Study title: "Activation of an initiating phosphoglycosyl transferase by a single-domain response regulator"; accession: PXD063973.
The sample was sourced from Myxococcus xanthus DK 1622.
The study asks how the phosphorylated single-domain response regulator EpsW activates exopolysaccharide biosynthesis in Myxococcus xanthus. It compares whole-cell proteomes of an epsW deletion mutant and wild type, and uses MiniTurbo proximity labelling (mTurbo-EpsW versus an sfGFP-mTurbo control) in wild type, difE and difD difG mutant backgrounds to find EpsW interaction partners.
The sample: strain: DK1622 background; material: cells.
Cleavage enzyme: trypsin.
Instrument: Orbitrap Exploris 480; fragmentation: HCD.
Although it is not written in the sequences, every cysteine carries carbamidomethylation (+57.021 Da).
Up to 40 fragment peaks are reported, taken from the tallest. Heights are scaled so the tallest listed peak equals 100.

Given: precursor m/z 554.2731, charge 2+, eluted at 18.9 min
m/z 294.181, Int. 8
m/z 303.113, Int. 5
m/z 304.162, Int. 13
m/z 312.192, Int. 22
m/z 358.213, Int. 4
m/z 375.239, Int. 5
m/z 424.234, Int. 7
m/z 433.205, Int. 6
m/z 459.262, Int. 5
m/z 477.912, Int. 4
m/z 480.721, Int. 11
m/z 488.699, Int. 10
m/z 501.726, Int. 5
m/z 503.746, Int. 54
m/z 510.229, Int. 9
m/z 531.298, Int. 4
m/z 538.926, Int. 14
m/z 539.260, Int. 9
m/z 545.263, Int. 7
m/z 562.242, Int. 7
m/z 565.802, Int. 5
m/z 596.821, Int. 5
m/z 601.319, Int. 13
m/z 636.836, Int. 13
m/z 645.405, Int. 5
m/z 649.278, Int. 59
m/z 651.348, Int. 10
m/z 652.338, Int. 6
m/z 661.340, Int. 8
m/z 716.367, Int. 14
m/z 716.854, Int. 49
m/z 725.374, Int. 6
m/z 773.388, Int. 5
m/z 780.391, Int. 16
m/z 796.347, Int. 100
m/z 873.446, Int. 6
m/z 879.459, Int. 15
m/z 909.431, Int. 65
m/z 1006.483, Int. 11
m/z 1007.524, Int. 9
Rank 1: TPLFSEEER [0.90]
Modifications: none
Formula: C48H74N12O18
Intensity explained: 57%
Bond coverage: 7 of 8
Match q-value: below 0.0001
Protein: Phosphopantetheine adenylyltransferase (coaD, Q1D6Z1)
Position in protein: 42-50
Precursor neutral mass: 1106.532 Da
Peak annotations:
m/z 294.181, Int. 8 b3-H2O+
m/z 303.113, Int. 5 ?
m/z 304.162, Int. 13 y2+
m/z 312.192, Int. 22 b3+
m/z 358.213, Int. 4 int PLF
m/z 375.239, Int. 5 ?
m/z 424.234, Int. 7 ?
m/z 433.205, Int. 6 y3+
m/z 459.262, Int. 5 b4+
m/z 477.912, Int. 4 ?
m/z 480.721, Int. 11 ?
m/z 488.699, Int. 10 ?
m/z 501.726, Int. 5 ?
m/z 503.746, Int. 54 y8++
m/z 510.229, Int. 9 ?
m/z 531.298, Int. 4 ?
m/z 538.926, Int. 14 ?
m/z 539.260, Int. 9 ?
m/z 545.263, Int. 7 precursor-H2O++
m/z 562.242, Int. 7 y4+
m/z 565.802, Int. 5 ?
m/z 596.821, Int. 5 ?
m/z 601.319, Int. 13 ?
m/z 636.836, Int. 13 ?
m/z 645.405, Int. 5 ?
m/z 649.278, Int. 59 y5+
m/z 651.348, Int. 10 ?
m/z 652.338, Int. 6 ?
m/z 661.340, Int. 8 ?
m/z 716.367, Int. 14 ?
m/z 716.854, Int. 49 ?
m/z 725.374, Int. 6 ?
m/z 773.388, Int. 5 ?
m/z 780.391, Int. 16 ?
m/z 796.347, Int. 100 y6+
m/z 873.446, Int. 6 ?
m/z 879.459, Int. 15 ?
m/z 909.431, Int. 65 y7+
m/z 1006.483, Int. 11 y8+
m/z 1007.524, Int. 9 ?